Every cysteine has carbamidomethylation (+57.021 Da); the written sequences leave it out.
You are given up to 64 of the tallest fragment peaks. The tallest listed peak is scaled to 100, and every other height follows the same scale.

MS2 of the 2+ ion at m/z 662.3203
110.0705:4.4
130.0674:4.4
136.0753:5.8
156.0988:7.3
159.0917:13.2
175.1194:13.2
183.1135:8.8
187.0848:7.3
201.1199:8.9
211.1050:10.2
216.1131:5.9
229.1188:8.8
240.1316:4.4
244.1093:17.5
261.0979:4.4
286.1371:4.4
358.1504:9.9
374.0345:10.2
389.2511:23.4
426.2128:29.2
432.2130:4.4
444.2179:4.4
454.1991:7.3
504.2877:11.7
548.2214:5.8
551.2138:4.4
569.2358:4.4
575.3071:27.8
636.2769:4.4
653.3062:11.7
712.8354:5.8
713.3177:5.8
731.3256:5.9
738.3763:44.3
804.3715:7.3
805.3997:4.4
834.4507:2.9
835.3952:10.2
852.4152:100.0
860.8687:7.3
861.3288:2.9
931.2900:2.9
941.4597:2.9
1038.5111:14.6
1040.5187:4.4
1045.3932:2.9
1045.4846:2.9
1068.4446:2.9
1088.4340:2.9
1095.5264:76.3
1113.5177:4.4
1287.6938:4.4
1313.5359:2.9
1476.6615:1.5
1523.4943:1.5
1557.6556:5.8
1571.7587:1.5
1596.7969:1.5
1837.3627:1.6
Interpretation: EVGWNYADTIR [very strong]
Modifications: none; Theoretical neutral mass: 1322.6255 Da; Precursor mass error: +0.4 ppm; Share of listed intensity explained: 69%; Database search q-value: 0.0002; Neutral mass: 1322.626 Da; Order taken from the database: E1-V2, T9-I10
Matched peaks:
110.0705:4.4 <?>
130.0674:4.4 <?>
136.0753:5.8 <imm. Y>
156.0988:7.3 <?>
159.0917:13.2 <imm. W>
175.1194:13.2 <y1+>
183.1135:8.8 <?>
187.0848:7.3 <?>
201.1199:8.9 <a2+>
211.1050:10.2 <b2-H2O+>
216.1131:5.9 <GW-CO internal>
229.1188:8.8 <b2+>
240.1316:4.4 <?>
244.1093:17.5 <GW internal>
261.0979:4.4 <?>
286.1371:4.4 <b3+>
358.1504:9.9 <GWN internal>
374.0345:10.2 <?>
389.2511:23.4 <y3+>
426.2128:29.2 <?>
432.2130:4.4 <?>
444.2179:4.4 <?>
454.1991:7.3 <?>
504.2877:11.7 <y4+>
548.2214:5.8 <?>
551.2138:4.4 <?>
569.2358:4.4 <b5-NH3+>
575.3071:27.8 <y5+>
636.2769:4.4 <?>
653.3062:11.7 <p-H2O++>
712.8354:5.8 <?>
713.3177:5.8 <?>
731.3256:5.9 <b6-H2O+>
738.3763:44.3 <y6+>
804.3715:7.3 <?>
805.3997:4.4 <?>
834.4507:2.9 <?>
835.3952:10.2 <y7-NH3+>
852.4152:100.0 <y7+>
860.8687:7.3 <?>
861.3288:2.9 <?>
931.2900:2.9 <?>
941.4597:2.9 <?>
1038.5111:14.6 <y8+>
1040.5187:4.4 <?>
1045.3932:2.9 <?>
1045.4846:2.9 <?>
1068.4446:2.9 <?>
1088.4340:2.9 <?>
1095.5264:76.3 <y9+>
1113.5177:4.4 <?>
1287.6938:4.4 <?>
1313.5359:2.9 <?>
1476.6615:1.5 <?>
1523.4943:1.5 <?>
1557.6556:5.8 <?>
1571.7587:1.5 <?>
1596.7969:1.5 <?>
1837.3627:1.6 <?>

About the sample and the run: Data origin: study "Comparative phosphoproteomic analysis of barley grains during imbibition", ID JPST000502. Sample details: organism: Hordeum vulgare; strain: Golden Promise; material: embryo; extract: phosphopeptide enrichment (HAMMOC, titania). Enzyme used for proteolysis: trypsin. Instrument of acquisition: TripleTOF 5600.